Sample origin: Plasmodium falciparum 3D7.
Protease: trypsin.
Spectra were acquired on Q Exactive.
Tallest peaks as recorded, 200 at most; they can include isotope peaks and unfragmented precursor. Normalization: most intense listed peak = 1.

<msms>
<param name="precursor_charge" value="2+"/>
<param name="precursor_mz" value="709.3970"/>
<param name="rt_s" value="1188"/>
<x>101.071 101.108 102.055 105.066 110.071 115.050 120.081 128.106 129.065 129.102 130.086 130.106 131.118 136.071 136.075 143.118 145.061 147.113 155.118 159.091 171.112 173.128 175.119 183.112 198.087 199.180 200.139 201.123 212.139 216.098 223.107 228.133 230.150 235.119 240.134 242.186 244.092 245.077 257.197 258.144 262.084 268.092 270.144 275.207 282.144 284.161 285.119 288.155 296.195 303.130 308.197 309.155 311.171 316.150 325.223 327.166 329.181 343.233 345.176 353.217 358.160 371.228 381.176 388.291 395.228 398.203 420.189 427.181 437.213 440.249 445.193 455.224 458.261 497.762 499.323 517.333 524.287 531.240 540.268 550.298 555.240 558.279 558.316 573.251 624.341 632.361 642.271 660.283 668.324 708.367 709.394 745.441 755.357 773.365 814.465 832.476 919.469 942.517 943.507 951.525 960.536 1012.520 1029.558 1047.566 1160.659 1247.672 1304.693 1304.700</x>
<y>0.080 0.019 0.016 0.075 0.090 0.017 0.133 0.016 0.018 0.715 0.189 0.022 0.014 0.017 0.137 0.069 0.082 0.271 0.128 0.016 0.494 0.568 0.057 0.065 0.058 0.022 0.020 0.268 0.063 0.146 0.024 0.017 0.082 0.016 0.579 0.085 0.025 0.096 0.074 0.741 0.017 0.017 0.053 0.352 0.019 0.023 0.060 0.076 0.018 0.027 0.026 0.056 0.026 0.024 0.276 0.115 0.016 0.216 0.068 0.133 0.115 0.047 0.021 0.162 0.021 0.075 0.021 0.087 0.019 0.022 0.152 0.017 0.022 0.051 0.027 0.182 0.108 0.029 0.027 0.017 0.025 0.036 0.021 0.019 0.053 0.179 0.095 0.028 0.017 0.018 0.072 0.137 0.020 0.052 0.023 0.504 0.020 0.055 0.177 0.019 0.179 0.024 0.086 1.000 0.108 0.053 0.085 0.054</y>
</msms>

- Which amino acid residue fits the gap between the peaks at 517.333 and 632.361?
  That is a gap of 115.028, so it matches aspartate (D) (residue mass 115.027).

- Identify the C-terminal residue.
  Lysine (K).

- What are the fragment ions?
  147.113 -> y1, 275.207 -> y2, 388.291 -> y3, 517.333 -> y4, 632.361 -> y5, 745.441 -> y6, 832.476 -> y7, 960.536 -> y8, 1047.566 -> y9, 524.287 -> y9^2+, 1160.659 -> y10, 1247.672 -> y11, 624.341 -> y11^2+, 1304.700 -> y12, 171.112 -> b2, 258.144 -> b3, 371.228 -> b4, 458.261 -> b5, 129.102 -> y1-18, 130.086 -> y1-17, 257.197 -> y2-18, 499.323 -> y4-18, 814.465 -> y7-18, 942.517 -> y8-18, 943.507 -> y8-17, 1029.558 -> y9-18, 240.134 -> b3-18, 353.217 -> b4-18, 440.249 -> b5-18, 143.118 -> a2, 230.150 -> a3, 343.233 -> a4, 709.394 -> parent^2+, 145.061 -> internal-GS, 173.128 -> internal-SI-28, 183.112 -> internal-SI-18, 198.087 -> internal-SQ-18, 201.123 -> internal-SI, 216.098 -> internal-SQ, 242.186 -> internal-IK, 245.077 -> internal-DE, 270.144 -> internal-SIS-18, 285.119 -> internal-SQS-18, 288.155 -> internal-SIS, 303.130 -> internal-SQS, 311.171 -> internal-ISQ-18, 316.150 -> internal-SID, 329.181 -> internal-ISQ, 345.176 -> internal-GSIS, 358.160 -> internal-IDE, 445.193 -> internal-SIDE, 101.071 -> imm. Q, 101.108 -> imm. K, 102.055 -> imm. E, 130.106 -> y1-18 isotope

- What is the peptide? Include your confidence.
  LGSISQSIDEIKK
Posterior probability: 0.99

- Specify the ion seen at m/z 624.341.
  m/z 624.341 is due to y11^2+, that is, the last 11 residues (SISQSIDEIKK), charge 2+.

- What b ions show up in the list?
  b2, b3, b4 and b5.

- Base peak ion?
  mz=1047.566; ion=y9; description=the last 9 residues (SQSIDEIKK), charge 1+